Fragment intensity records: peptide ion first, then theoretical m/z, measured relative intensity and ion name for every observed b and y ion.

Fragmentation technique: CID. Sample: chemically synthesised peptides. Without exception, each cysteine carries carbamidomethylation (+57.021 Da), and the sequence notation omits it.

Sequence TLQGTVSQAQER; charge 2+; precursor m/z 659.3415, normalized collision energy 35
215.139 (27) b2
304.162 (80) y2
343.198 (50) b3
400.219 (23) b4
409.212 (4) y7++
432.220 (160) y3
459.736 (6) y8++
488.246 (5) y9++
501.267 (64) b5
503.257 (246) y4
552.276 (999) y10++
600.335 (212) b6
608.818 (28) y11++
631.316 (181) y5
687.367 (40) b7
718.348 (887) y6
815.426 (92) b8
817.416 (260) y7
886.463 (73) b9
918.464 (107) y8
975.485 (453) y9
1014.521 (65) b10
1103.544 (99) y10
1143.564 (46) b11
1216.628 (1) y11

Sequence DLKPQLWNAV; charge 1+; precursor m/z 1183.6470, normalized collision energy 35
357.213 (2) b3
454.266 (8) b4
489.246 (9) y4
582.325 (34) b5
602.330 (17) y5
695.409 (126) b6
730.388 (7) y6
827.441 (630) y7
881.488 (197) b7
955.536 (152) y8
995.531 (137) b8
1066.568 (316) b9
1068.620 (999) y9

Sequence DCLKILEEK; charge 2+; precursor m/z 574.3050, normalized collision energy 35
259.126 (61) b4++
276.065 (553) b2
276.155 (553) y2
372.210 (15) b6++
380.234 (5) y6++
389.149 (88) b3
405.198 (52) y3
436.731 (21) b7++
436.776 (21) y7++
501.252 (3) b8++
516.792 (992) y8++
517.244 (992) b4
518.282 (252) y4
630.328 (139) b5
631.366 (313) y5
743.412 (128) b6
759.461 (361) y6
872.455 (999) b7
872.545 (999) y7
1001.497 (133) b8

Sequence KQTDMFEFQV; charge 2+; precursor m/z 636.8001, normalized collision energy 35
246.145 (83) y2
257.161 (16) b2
358.208 (45) b3
376.176 (78) b6++
393.213 (145) y3
440.697 (50) b7++
473.235 (76) b4
514.231 (214) b8++
522.256 (208) y4
578.261 (999) b9++
604.276 (252) b5
669.324 (132) y5
751.344 (338) b6
800.365 (35) y6
880.387 (703) b7
915.392 (24) y7
1016.439 (29) y8
1027.455 (399) b8
1144.498 (3) y9
1155.514 (51) b9

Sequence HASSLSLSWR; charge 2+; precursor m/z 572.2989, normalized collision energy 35
175.119 (21) y1
209.103 (355) b2
292.145 (2) b6++
296.135 (34) b3
361.198 (34) y2
381.219 (45) y6++
383.167 (32) b4
392.203 (2) b8++
448.230 (47) y3
468.251 (20) y8++
485.243 (30) b9++
496.251 (78) b5
561.314 (58) y4
583.283 (8) b6
648.346 (229) y5
696.367 (44) b7
761.430 (87) y6
783.400 (25) b8
848.462 (214) y7
935.495 (999) y8
969.479 (34) b9
1006.532 (263) y9

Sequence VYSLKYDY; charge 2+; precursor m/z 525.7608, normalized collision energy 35
182.081 (61) y1
263.139 (330) b2
296.179 (4) b5++
297.108 (11) y2
350.171 (55) b3
351.179 (6) y5++
377.710 (2) b6++
435.224 (51) b7++
460.171 (21) y3
463.255 (14) b4
476.227 (15) y7++
588.266 (59) y4
591.350 (14) b5
701.350 (73) y5
754.413 (25) b6
788.383 (999) y6
869.440 (110) b7
951.446 (40) y7

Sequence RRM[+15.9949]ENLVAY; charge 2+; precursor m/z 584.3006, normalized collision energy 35
182.081 (143) y1
253.118 (152) y2
295.147 (210) b4++
313.210 (118) b2
352.169 (116) b5++
352.187 (116) y3
408.711 (181) b6++
458.245 (448) b7++
460.245 (144) b3
465.271 (6) y4
493.764 (999) b8++
506.250 (3) y8++
589.287 (2) b4
703.330 (13) b5
708.356 (12) y6
816.414 (5) b6
855.392 (116) y7
915.483 (7) b7
986.520 (94) b8
1011.493 (11) y8